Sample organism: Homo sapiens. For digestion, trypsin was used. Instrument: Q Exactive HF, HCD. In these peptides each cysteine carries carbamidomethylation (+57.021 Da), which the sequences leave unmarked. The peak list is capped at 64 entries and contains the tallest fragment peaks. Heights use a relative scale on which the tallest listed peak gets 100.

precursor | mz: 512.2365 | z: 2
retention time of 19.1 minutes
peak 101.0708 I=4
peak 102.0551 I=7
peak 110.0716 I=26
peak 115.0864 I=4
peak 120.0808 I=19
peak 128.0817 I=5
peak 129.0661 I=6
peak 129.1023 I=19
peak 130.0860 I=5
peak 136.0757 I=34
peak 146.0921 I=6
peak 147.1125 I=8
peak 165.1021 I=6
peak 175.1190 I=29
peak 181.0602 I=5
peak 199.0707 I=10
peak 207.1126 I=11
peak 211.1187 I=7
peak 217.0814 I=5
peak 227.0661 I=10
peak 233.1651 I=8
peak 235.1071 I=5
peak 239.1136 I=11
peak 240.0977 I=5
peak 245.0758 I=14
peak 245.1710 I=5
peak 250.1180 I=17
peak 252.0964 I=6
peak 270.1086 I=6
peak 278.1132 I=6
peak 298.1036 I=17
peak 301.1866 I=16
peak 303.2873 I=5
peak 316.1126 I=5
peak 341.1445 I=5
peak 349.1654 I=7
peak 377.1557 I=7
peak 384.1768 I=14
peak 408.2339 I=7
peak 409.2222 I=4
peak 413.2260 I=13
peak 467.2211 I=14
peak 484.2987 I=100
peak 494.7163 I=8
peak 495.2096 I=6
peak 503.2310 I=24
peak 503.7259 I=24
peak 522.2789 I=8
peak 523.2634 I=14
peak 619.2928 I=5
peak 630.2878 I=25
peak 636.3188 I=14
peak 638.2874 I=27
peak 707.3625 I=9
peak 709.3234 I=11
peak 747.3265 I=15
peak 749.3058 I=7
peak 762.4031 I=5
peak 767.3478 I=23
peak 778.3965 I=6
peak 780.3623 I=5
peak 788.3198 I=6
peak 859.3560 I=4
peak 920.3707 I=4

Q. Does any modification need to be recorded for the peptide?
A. The answer is no.

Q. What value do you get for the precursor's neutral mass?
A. 1022.458 Da = 2 × (m/z − 1.00728).

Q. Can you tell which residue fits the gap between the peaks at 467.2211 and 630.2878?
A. For a gap of 163.0667, the match is tyrosine (Y), with residue mass 163.0633.

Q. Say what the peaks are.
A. 175.1190 y1 +R; 467.2211 y3 +YE; 630.2878 y4 +Y; 767.3478 y5 +H; 384.1768 y5^2+; 239.1136 b2-18; 240.0977 b2-17; 377.1557 b3-17; 101.0708 a1; 503.2310 prec-18^2+; 503.7259 prec-17^2+; 102.0551 imm E; 110.0716 imm H; 136.0757 imm Y

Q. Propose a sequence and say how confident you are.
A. QQHYYER - 0.95